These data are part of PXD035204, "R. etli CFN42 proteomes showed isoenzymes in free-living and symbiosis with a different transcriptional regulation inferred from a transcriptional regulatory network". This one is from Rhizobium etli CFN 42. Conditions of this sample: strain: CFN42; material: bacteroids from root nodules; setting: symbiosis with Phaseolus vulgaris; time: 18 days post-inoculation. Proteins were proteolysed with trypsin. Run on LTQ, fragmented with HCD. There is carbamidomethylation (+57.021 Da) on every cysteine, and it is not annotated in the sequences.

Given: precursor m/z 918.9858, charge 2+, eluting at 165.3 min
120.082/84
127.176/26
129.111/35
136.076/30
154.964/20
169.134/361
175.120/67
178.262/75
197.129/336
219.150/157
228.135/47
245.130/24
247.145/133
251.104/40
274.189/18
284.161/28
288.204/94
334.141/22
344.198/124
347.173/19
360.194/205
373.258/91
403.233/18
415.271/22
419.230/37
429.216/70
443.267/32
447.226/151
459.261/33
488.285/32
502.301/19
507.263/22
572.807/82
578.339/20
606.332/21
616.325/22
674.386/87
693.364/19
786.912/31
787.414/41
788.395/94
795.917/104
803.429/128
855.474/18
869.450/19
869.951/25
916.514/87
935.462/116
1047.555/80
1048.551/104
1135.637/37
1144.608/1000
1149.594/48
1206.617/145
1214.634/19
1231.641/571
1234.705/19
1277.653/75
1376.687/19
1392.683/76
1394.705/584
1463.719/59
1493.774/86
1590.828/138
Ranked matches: {"VFPVYSPMIESVDVVR": "99%"}
Elemental formula: C85H133N19O24S; Calculated monoisotopic mass: 1835.9492 Da; Precursor mass error: +4.3 ppm; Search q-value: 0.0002; Source protein: Large ribosomal subunit protein bL19 (rplS, Q2K379); Species: Rhizobium etli; Neutral mass: 1835.957 Da; Order not fixed by the main ion series: S11-V12
Fragment annotation: 175.120 = y1, 274.189 = y2, 373.258 = y3, 488.285 = y4, 674.386 = y6, 803.429 = y7, 916.514 = y8, 1047.555 = y9, 1144.608 = y10, 572.807 = y10 2+, 1231.641 = y11, 616.325 = y11 2+, 1394.705 = y12, 1493.774 = y13, 1590.828 = y14, 795.917 = y14 2+, 869.450 = y15 2+, 247.145 = b2, 344.198 = b3, 443.267 = b4, 606.332 = b5, 693.364 = b6, 1376.687 = y12-H2O, 786.912 = y14-H2O 2+, 219.150 = a2, 415.271 = a4, 578.339 = a5, 169.134 = int PV-CO, 197.129 = int PV, 245.130 = int FP, 251.104 = int YS, 360.194 = int PVY, 429.216 = int SPMI, 447.226 = int PVYS, 507.263 = int FPVY, 120.082 = F immonium, 136.076 = Y immonium, 787.414 = y14-H2O 2+ iso1, 869.951 = y15 2+ iso1, 1048.551 = y9 iso1